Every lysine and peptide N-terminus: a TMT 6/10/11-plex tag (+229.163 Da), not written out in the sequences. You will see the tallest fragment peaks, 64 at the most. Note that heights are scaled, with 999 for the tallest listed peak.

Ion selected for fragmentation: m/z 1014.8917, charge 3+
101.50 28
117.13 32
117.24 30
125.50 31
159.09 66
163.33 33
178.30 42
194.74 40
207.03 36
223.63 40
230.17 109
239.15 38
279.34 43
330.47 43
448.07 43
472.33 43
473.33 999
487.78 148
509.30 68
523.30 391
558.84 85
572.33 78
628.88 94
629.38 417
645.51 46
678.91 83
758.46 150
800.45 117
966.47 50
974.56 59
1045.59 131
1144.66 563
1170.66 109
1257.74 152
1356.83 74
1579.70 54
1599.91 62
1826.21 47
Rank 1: KEEEAVLVGGEWSPSLDGLDPK (fairly high, 90%)
Modifications: only the fixed ones | Precursor error: +0.1 ppm | Bond coverage: 9 of 21 | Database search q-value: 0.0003 | Protein: Cell cycle and apoptosis regulator 2 (CCAR2, A0A8C0NWV8) | Measured neutral mass: 3041.653 Da | Residues the ladder does not order: K1-E4, G9-E11, W12-S13, P14-D17, G18-D20, P21-K22
Assignments:
  473.33 y2
  758.46 y5
  1170.66 y9
  974.56 b4
  487.78 b4^2
  1045.59 b5
  523.30 b5^2
  1144.66 b6
  1257.74 b7
  629.38 b7^2
  1356.83 b8
  678.91 b8^2
  1599.91 b11
  800.45 b11^2
  159.09 imm. W
  230.17 tag ion

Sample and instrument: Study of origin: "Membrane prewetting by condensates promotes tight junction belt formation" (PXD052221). This sample is of Canis lupus familiaris origin. The sample: strain: MDCK-II. Cleavage enzyme: trypsin. Which instrument? Orbitrap Fusion Lumos.